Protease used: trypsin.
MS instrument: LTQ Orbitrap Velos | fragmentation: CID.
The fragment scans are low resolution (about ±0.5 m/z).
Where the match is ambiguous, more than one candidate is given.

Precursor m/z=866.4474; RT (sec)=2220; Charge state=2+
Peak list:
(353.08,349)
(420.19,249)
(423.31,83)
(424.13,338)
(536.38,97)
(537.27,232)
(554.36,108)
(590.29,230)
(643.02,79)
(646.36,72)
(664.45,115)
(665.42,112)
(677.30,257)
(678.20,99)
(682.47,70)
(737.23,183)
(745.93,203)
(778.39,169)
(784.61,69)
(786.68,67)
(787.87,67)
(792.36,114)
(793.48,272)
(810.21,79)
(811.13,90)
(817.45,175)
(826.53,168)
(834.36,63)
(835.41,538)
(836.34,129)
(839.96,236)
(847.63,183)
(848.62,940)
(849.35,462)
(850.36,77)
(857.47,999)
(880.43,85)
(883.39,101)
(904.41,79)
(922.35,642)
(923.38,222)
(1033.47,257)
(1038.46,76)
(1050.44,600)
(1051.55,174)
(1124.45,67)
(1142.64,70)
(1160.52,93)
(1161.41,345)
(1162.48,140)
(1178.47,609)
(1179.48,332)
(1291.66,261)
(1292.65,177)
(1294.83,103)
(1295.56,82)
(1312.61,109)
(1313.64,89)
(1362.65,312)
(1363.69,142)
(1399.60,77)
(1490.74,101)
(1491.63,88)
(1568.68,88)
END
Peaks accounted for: y4 at 420.19; y6 +GL at 590.29; y7 +S at 677.30; y8 +T at 778.39; y9 +G at 835.41; y10 +S at 922.35; y11 +Q at 1050.44; y12 +Q at 1178.47; y13 +L at 1291.66; y13++ at 646.36; y14 +A at 1362.65; y15 +Q at 1490.74; y15++ at 745.93; b5 at 554.36; b6 +Q at 682.47; b11 at 1142.64; b13 +GL at 1312.61; b14 +S at 1399.60; y9-H2O at 817.45; y10-H2O at 904.41; y11-NH3 at 1033.47; y12-H2O at 1160.52; b3-NH3 at 353.08; b4-H2O at 423.31; b4-NH3 at 424.13; b5-H2O at 536.38; b5-NH3 at 537.27; b6-H2O at 664.45; b7-H2O at 792.36; b8-NH3 at 880.43; b10-NH3 at 1038.46; b11-H2O at 1124.45; b13-NH3 at 1295.56; b16-NH3 at 1568.68; b7-NH3 or y16-H2O++ at 793.48; parent-H2O++ at 857.47; y7 M+1 at 678.20; y9 M+1 at 836.34; y10 M+1 at 923.38; y11 M+1 at 1051.55; y12 M+1 at 1179.48; y13 M+1 at 1292.65; b13 M+1 at 1313.64; y14 M+1 at 1363.69; y15 M+1 at 1491.63
Top candidate: QLQALQQSGTSGLSADK (almost certain, 99%)
PTMs: none | Elemental formula: C71H122N22O28 | Mass error: +0.2 ppm | Explained intensity: 73% | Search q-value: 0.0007 | Observed mass: 1730.880 Da